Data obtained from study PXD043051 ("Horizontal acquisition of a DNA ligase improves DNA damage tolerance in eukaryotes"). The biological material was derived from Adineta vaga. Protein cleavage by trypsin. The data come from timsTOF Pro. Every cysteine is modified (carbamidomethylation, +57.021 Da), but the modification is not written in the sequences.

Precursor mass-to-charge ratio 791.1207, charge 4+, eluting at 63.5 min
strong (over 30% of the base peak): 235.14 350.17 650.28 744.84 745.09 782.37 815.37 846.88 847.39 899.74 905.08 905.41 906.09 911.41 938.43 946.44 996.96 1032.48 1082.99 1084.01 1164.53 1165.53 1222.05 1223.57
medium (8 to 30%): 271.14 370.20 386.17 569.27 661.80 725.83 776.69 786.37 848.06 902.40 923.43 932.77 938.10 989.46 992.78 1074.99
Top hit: SVYVGNVDYTATAQELENHFHGCGSIHR
Conf.: almost certain
Modifications: only the fixed ones | Elemental formula: C136H201N41O45S | Monoisotopic mass: 3160.4421 Da | Explained intensity: 61% | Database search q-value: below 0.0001
Fragment ions: {"internal-VGN": 271.14, "b3": 350.17, "internal-GNVD": 386.17, "y12++": 725.83, "y20+++": 776.69, "y13++": 782.37, "y7": 786.37, "y14++": 846.88, "y14++ isotope": 847.39, "y22+++": 848.06, "y15-NH3++": 902.40, "y24+++": 905.08, "y8-H2O": 905.41, "y8": 923.43, "y25+++": 938.10, "y25+++ isotope": 938.43, "y16++": 946.44, "y17++": 996.96, "y18++": 1032.48, "y19++": 1082.99, "y20++": 1164.53, "y21++": 1222.05}